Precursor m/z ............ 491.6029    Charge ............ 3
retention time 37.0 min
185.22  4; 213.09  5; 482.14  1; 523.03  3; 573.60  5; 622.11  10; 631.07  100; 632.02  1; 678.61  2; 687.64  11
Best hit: VLDTGAAVADKVADK (fairly high, 90%)
Molecular formula: C63H109N17O23
Monoisotopic mass: 1471.7882 Da
Precursor mass error: -0.9 ppm
Cleavages seen: 4 of 14
Order taken from the database: G5-K15
Annotated peaks: 185.22 is a2 | 213.09 is b2 | 523.03 is y11²⁺ | 573.60 is y12²⁺ | 622.11 is y13-H2O²⁺ | 631.07 is y13²⁺ | 687.64 is y14²⁺

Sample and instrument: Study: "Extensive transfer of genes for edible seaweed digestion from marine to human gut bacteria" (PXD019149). This one is from Bacteroides thetaiotaomicron. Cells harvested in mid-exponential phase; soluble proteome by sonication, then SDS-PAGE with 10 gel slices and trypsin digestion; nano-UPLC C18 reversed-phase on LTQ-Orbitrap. Sample details: strain: 3731. Protease used: trypsin. Instrument: LTQ Orbitrap Classic (fragmentation by CID). MS2 resolution: low (0.5 m/z tolerance).